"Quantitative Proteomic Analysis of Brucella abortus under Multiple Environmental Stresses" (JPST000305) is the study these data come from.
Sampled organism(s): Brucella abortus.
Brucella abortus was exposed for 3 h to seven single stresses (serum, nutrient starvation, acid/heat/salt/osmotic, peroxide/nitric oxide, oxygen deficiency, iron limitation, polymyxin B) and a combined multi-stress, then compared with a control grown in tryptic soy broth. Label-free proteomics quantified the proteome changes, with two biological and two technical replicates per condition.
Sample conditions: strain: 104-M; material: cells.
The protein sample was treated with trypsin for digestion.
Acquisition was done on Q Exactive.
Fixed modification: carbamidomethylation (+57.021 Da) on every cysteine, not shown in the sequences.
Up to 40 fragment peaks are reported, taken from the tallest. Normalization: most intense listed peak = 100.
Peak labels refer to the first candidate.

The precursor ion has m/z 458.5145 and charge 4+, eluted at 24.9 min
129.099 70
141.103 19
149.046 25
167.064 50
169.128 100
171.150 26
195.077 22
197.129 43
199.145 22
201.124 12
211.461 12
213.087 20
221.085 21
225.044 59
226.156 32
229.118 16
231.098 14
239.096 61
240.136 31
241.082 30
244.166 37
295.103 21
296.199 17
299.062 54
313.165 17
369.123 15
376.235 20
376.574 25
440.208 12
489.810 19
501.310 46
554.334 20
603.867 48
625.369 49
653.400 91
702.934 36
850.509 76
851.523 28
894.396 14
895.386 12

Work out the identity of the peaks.
y2 +PK 244.166, y6 625.369, y9(2+) +KPK 489.810, y10(2+) +E 554.334, y11(2+) +V 603.867, y12(2+) +V 653.400, y13(2+) +V 702.934, y14(3+) +P 501.310, y14(4+) 376.235, y2-H2O 226.156, b2-H2O 241.082, a2 231.098, int. PVV 296.199

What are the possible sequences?
EEAPVVVEKPKPAVNPK
How sure: 0.99